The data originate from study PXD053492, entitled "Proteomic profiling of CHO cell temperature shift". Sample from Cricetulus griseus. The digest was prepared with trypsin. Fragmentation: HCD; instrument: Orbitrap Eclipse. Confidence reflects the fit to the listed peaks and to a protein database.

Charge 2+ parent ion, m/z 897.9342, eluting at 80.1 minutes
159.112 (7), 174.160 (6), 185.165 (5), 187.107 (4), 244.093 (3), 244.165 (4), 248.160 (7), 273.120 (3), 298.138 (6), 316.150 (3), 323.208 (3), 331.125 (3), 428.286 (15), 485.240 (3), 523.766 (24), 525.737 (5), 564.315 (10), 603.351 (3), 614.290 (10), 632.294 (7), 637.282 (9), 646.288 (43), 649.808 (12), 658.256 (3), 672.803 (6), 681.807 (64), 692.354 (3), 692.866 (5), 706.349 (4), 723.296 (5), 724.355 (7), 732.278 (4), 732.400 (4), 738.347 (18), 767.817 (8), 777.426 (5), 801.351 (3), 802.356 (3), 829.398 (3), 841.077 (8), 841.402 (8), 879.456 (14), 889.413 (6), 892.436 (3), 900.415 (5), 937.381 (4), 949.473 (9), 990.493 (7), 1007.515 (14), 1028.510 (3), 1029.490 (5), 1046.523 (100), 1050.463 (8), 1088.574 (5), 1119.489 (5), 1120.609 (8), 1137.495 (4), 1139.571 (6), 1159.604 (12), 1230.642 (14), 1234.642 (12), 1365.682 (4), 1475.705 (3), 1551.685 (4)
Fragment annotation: 159.112 (a2), 187.107 (b2), 248.160 (y2), 298.138 (b3-H2O), 316.150 (b3), 603.351 (y5), 658.256 (b6-NH3), 879.456 (y7), 990.493 (y8-NH3), 1007.515 (y8), 1120.609 (y9), 1234.642 (y10), 1365.682 (y11)
Best candidate: VSENMNLQFENQLTK
Est. probability: 0.99
Not ruled out: none found
Mods: none | Formula: C76H123N21O27S | Precursor mass error: -4.4 ppm | Share of listed intensity explained: 15% | Cleavages seen: 9 of 14 | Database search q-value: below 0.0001 | Observed mass: 1793.854 Da